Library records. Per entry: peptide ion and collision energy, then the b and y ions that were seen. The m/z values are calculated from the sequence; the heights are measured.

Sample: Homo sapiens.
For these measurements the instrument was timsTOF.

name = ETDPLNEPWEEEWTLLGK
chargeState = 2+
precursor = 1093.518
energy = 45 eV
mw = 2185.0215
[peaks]
317.218:22.4 "y3"
346.124:100.0 "b3"
430.302:26.7 "y4"
443.177:38.2 "b4"
531.350:32.1 "y5"
556.261:37.6 "b5"
670.304:74.6 "b6"
717.429:37.6 "y6"
799.347:86.7 "b7"
846.472:37.0 "y7"
896.400:26.0 "b8"
975.515:27.9 "y8"
1082.479:35.8 "b9"
1104.557:44.2 "y9"
1211.521:24.2 "b10"
1387.689:70.3 "y11"
1516.732:37.6 "y12"
1630.775:37.0 "y13"
END

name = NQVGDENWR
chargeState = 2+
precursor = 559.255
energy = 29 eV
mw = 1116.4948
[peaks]
243.109:21.9 "b2"
342.177:17.8 "b3"
361.198:3.9 "y2"
399.199:7.1 "b4"
475.241:17.2 "y3"
514.226:4.1 "b5"
604.284:7.3 "y4"
643.268:11.7 "b6"
719.311:12.5 "y5"
776.332:100.0 "y6"
875.401:52.1 "y7"
1003.459:6.0 "y8"
END

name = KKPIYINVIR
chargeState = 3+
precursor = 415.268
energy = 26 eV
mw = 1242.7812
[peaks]
257.197:33.5 "b2"
288.203:51.9 "y2"
387.271:44.0 "y3"
429.266:74.9 "b7^2"
467.334:58.1 "b4"
501.314:89.0 "y4"
558.350:100.0 "y9^2"
614.398:65.4 "y5"
630.397:90.0 "b5"
743.481:19.9 "b6"
777.462:35.1 "y6"
857.524:22.5 "b7"
890.546:32.5 "y7"
END

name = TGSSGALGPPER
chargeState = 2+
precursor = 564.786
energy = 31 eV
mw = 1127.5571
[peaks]
401.214:40.2 "y3"
498.267:40.2 "y4"
555.289:100.0 "y5"
574.283:23.3 "b7"
631.305:45.4 "b8"
668.373:33.7 "y6"
728.357:21.7 "b9"
739.410:36.9 "y7"
796.431:21.3 "y8"
883.463:50.6 "y9"
970.495:22.5 "y10"
1027.517:31.7 "y11"
END

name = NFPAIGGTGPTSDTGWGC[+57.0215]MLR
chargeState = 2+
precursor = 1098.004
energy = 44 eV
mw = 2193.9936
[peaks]
359.171:62.6 "b3"
430.208:61.0 "b4"
543.293:100.0 "b5"
579.274:47.1 "y4"
600.314:78.0 "b6"
636.296:65.9 "y5"
657.336:45.5 "b7"
758.383:77.2 "b8"
822.375:56.9 "y6"
879.396:64.2 "y7"
980.444:68.3 "y8"
1013.505:57.7 "b11"
1095.471:30.9 "y9"
1100.537:95.9 "b12"
1182.503:80.5 "y10"
1316.612:47.1 "b14"
1373.633:49.6 "b15"
1380.604:35.8 "y12"
1437.625:50.4 "y13"
1595.694:61.8 "y15"
1652.716:59.3 "y16"
END

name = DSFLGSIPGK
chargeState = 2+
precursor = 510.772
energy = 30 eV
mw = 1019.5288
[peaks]
204.134:46.4 "y2"
301.187:82.1 "y3"
350.135:74.1 "b3"
414.271:8.6 "y4"
463.219:27.1 "b4"
520.240:8.9 "b5"
558.325:100.0 "y6"
607.272:21.6 "b6"
671.409:33.7 "y7"
720.356:8.9 "b7"
817.409:13.3 "b8"
818.477:23.1 "y8"
END

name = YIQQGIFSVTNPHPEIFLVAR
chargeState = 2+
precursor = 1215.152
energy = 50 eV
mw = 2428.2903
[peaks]
277.155:100.0 "b2"
703.377:63.3 "b6"
718.461:70.4 "y6"
937.478:47.9 "b8"
944.556:37.7 "y8"
1178.668:97.9 "y10"
1393.759:57.1 "y12"
END

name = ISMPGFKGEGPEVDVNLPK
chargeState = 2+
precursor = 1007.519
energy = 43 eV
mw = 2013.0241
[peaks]
357.250:100.0 "y3"
570.361:67.6 "y5"
761.401:58.1 "b7"
947.466:73.3 "b9"
1010.552:47.6 "y9"
1196.616:53.3 "y11"
1253.637:60.0 "y12"
1381.732:59.0 "y13"
END

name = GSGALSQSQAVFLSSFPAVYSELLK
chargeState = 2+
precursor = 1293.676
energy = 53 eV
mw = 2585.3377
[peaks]
589.356:44.3 "y5"
601.294:70.5 "b7"
752.419:53.4 "y6"
887.422:71.6 "b10"
986.490:100.0 "b11"
1019.577:62.5 "y9"
1133.559:33.0 "b12"
1166.646:30.7 "y10"
1246.643:87.5 "b13"
1253.678:35.2 "y11"
1333.675:87.5 "b14"
1340.710:68.2 "y12"
1420.707:87.5 "b15"
1453.794:96.6 "y13"
1567.775:44.3 "b16"
1600.862:56.8 "y14"
1699.931:39.8 "y15"
END

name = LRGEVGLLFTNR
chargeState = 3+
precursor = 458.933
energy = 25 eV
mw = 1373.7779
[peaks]
289.162:14.9 "y2"
390.210:36.5 "y3"
456.257:19.4 "b4"
537.278:100.0 "y4"
612.346:11.0 "b6"
650.362:15.2 "y5"
725.430:11.2 "b7"
763.446:9.2 "y6"
820.468:9.5 "y7"
838.515:6.1 "b8"
END

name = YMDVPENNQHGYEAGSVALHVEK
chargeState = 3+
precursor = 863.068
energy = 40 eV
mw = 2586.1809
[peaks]
295.111:52.6 "b2"
375.224:25.6 "y3"
410.138:100.0 "b3"
505.785:76.3 "y10^2"
509.206:57.3 "b4"
512.283:30.3 "y4"
625.367:25.1 "y5"
643.267:27.5 "b11^2"
795.472:24.6 "y7"
882.504:38.9 "y8"
926.950:23.7 "y17^2"
939.526:42.7 "y9"
991.472:32.2 "y18^2"
1038.460:32.2 "b19^2"
1039.998:76.3 "y19^2"
1089.532:32.2 "y20^2"
1139.605:10.9 "y11"
1147.046:24.2 "y21^2"
1212.566:33.2 "y22^2"
1359.690:32.2 "y13"
END

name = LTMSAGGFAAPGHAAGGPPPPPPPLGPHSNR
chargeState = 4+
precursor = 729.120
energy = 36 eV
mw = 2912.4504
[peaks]
376.194:78.6 "y3"
433.212:34.1 "b4"
439.236:61.9 "y8^2"
487.762:44.5 "y9^2"
504.249:26.6 "b5"
536.288:81.5 "y10^2"
561.270:63.0 "b6"
584.815:67.0 "y11^2"
599.787:41.6 "b13^2"
610.306:74.6 "y5"
618.292:85.5 "b7"
633.341:55.5 "y12^2"
635.306:59.5 "b14^2"
667.327:26.0 "y6"
670.824:43.9 "b15^2"
681.867:54.9 "y13^2"
699.335:72.9 "b16^2"
727.846:90.8 "b17^2"
730.394:55.5 "y14^2"
758.905:78.0 "y15^2"
765.360:18.5 "b8"
776.372:86.7 "b18^2"
780.411:30.1 "y7"
836.397:28.3 "b9"
873.425:80.9 "b20^2"
877.464:16.2 "y8"
907.434:27.7 "b10"
921.951:54.3 "b21^2"
974.517:100.0 "y9"
1004.019:57.8 "y21^2"
1039.538:39.9 "y22^2"
1071.569:45.7 "y10"
1075.056:46.8 "y23^2"
1148.590:50.3 "y24^2"
1152.583:28.9 "b26^2"
1168.622:41.0 "y11"
1265.675:39.3 "y12"
1362.728:23.1 "y13"
END

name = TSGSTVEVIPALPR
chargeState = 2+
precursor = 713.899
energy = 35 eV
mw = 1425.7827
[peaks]
246.108:29.0 "b3"
272.172:17.5 "y2"
385.256:13.5 "y3"
434.188:15.5 "b5"
533.257:26.5 "b6"
553.346:100.0 "y5"
662.299:16.1 "b7"
666.430:21.1 "y6"
761.368:18.9 "b8"
765.498:29.9 "y7"
874.452:22.5 "b9"
894.541:47.3 "y8"
971.504:12.4 "b10"
993.609:12.1 "y9"
1042.542:16.1 "b11"
1094.657:46.8 "y10"
1238.710:16.1 "y12"
END

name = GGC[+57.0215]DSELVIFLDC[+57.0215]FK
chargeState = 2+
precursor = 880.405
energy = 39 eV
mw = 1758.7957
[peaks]
294.181:42.8 "y2"
390.108:78.9 "b4"
454.212:26.1 "y3"
477.140:32.3 "b5"
569.239:72.7 "y4"
606.182:50.3 "b6"
682.323:26.1 "y5"
719.266:67.1 "b7"
818.335:100.0 "b8"
829.391:94.4 "y6"
931.419:38.5 "b9"
942.475:46.0 "y7"
1041.544:36.0 "y8"
1078.487:48.4 "b10"
1154.628:39.7 "y9"
1191.571:39.7 "b11"
1283.670:55.3 "y10"
1306.598:23.0 "b12"
1370.702:16.8 "y11"
END